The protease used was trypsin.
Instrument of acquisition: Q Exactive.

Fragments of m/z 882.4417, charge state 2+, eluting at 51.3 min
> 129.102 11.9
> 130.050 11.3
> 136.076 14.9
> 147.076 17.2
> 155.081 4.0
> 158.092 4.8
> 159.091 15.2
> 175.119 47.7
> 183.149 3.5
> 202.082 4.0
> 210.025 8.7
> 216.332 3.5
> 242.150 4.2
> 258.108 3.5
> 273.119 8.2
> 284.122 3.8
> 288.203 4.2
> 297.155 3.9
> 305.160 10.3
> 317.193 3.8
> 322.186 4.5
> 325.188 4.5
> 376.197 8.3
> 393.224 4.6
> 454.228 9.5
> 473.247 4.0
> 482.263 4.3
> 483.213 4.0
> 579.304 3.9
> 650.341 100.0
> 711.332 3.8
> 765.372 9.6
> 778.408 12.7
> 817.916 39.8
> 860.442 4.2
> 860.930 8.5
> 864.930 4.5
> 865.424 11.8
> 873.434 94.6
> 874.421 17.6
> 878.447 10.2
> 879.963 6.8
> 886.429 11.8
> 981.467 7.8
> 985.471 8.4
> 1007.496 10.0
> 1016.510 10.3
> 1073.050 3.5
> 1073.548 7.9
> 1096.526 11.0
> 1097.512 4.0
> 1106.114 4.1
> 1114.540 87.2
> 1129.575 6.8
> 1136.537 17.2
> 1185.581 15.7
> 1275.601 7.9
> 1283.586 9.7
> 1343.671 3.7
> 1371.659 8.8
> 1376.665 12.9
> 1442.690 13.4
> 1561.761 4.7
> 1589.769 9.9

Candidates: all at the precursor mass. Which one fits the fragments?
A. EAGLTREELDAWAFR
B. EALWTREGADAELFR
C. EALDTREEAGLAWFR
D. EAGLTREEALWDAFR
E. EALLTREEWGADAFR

A. Matched b and y ions stand at 17 for A, 8 for B, 7 for C, 12 for D and 8 for E.

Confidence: 99%
Marked peaks: y5 650.341, p-H2O²⁺ 873.434, b10 1114.540, y1 175.119, y14²⁺ 817.916, y9 1136.537, b11 1185.581, immonium W 159.091, b13 1442.690, y11-NH3 1376.665, b8 886.429, b10-H2O 1096.526, y2-NH3 305.160, y7 878.447, y8 1007.496, b14 1589.769, y6 765.372, b5-H2O 454.228, b12 1371.659, y3-NH3 376.197, y10-NH3 1275.601, y1-NH3 158.092, a14 1561.761, y3 393.224, y2 322.186, internal AGL 242.150, y7-H2O 860.442, b10-NH3 1097.512, y4 579.304, b3 258.108